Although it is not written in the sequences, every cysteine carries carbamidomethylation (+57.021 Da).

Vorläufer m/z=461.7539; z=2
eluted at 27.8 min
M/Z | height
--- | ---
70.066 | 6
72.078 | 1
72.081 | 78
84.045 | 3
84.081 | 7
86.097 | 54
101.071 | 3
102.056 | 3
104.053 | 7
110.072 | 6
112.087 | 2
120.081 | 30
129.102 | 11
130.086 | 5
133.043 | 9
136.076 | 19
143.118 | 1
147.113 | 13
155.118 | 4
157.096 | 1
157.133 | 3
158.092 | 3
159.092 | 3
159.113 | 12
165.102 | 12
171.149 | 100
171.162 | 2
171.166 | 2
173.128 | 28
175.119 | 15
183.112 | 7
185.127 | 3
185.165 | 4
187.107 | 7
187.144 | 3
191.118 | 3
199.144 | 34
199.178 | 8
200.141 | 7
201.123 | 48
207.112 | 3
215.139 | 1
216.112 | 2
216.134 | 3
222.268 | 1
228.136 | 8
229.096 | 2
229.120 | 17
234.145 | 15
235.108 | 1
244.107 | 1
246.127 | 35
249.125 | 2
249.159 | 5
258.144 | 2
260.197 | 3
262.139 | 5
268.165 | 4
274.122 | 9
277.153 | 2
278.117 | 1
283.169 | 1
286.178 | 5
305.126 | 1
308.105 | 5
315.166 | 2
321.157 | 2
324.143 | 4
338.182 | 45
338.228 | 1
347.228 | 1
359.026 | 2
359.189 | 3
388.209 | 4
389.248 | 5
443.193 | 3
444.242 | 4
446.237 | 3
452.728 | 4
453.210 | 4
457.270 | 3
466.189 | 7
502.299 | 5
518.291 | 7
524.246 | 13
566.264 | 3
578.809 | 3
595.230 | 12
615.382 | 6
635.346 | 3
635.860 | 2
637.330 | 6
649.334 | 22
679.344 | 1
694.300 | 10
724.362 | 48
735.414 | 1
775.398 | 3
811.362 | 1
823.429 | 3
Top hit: VVSLADYR (confidence 99%)
Mods: none; Chemical formula: C41H67N11O13; Calculated monoisotopic mass: 921.4920 Da; Precursor mass error: +1.4 ppm; Explained intensity: 57%; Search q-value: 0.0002; Organism: Psylliodes chrysocephalus; Neutral mass: 921.493 Da; Order not shown by the fragments: none
Explained peaks: 72.081 Imm-V | 86.097 Imm-L/I | 112.087 Imm-R-NH3 | 136.076 Imm-Y | 157.133 int. LA-CO | 158.092 y1-NH3 | 159.113 int. VS-CO | 171.149 a2 | 173.128 int. SL-CO | 175.119 y1 | 183.112 int. SL-H2O | 185.127 int. LA | 187.107 int. VS | 199.144 b2 | 201.123 int. SL | 268.165 b3-H2O | 286.178 b3 | 321.157 y2-NH3 | 338.182 y2 | 453.210 y3 | 524.246 y4 | 637.330 y5 | 724.362 y6 | 823.429 y7

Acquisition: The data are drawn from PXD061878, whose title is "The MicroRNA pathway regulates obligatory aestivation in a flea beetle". Organism(s): Psylliodes chrysocephalus. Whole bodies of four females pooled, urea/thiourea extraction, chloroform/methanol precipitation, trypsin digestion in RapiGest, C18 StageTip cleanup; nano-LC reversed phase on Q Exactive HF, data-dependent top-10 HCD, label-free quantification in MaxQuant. Experimental condition: material: whole body, adult females (pool of 4). The protease used was trypsin. Which fragmentation method? HCD.